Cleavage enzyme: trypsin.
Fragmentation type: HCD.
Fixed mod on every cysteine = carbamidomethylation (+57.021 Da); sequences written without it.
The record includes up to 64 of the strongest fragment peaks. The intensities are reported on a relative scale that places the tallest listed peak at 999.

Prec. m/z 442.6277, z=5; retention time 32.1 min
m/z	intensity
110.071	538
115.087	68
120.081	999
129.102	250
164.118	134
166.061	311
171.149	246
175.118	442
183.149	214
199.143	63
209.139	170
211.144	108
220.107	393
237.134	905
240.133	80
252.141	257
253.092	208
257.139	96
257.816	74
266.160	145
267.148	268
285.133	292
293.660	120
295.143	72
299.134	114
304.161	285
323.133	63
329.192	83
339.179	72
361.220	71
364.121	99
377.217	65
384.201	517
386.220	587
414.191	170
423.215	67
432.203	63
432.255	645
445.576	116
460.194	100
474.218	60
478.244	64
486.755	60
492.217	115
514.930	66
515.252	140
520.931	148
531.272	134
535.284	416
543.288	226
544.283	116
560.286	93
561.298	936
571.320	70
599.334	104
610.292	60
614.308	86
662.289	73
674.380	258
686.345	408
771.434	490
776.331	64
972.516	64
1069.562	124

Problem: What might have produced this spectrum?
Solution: VHFFTQDHKPSNPLEKER
P(correct): 99%
Competing matches: none found

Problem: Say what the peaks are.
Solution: 110.071 (imm. H) | 120.081 (imm. F) | 175.118 (y1) | 183.149 (PL-CO internal) | 209.139 (a2) | 211.144 (PL internal) | 237.134 (b2) | 253.092 (DH internal) | 257.139 (HF-CO internal) | 257.816 (y6+++) | 266.160 (HK internal) | 267.148 (FF-CO internal) | 285.133 (HF internal) | 295.143 (FF internal) | 299.134 (PSN internal) | 304.161 (y2) | 377.217 (y6-H2O++) | 384.201 (b3) | 386.220 (y6++) | 432.203 (HFF internal) | 432.255 (y3) | 445.576 (y11+++) | 478.244 (y8-NH3++) | 486.755 (y8++) | 531.272 (b4) | 535.284 (y9++) | 543.288 (y4-H2O) | 560.286 (y14+++) | 561.298 (y4) | 599.334 (y10++) | 614.308 (b5-H2O) | 674.380 (y5) | 771.434 (y6) | 972.516 (y8) | 1069.562 (y9)